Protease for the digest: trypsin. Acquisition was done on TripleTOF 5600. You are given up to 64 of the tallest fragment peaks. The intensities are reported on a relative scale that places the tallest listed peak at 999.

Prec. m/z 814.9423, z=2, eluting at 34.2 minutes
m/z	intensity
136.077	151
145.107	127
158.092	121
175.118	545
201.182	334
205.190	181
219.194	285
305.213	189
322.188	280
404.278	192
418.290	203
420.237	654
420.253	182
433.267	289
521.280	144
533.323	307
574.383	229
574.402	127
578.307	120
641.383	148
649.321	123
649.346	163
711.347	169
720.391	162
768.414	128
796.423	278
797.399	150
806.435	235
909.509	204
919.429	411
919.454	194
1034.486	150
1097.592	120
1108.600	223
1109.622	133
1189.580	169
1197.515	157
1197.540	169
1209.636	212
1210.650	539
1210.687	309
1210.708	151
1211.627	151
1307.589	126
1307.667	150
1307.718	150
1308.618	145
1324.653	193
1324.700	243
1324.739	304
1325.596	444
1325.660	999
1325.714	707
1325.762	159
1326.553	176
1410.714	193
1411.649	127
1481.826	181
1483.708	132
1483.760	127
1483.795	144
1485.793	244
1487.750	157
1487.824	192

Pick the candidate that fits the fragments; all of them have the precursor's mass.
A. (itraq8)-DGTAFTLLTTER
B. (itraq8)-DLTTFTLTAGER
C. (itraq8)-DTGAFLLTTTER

C. b and y ions matched to peaks: 7 for A, 5 for B and 11 for C.

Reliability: high, 99%
Annotation: b10 1325.71, b1 420.24, y1 175.12, b5 796.42, prec-17^2 806.44, y10 1108.60, y11 1209.64, b6 909.51, whole tag 305.21, b4 649.35, y6 720.39, b10-18 1307.72, b2 521.28, a5 768.41, y1-17 158.09, b3 578.31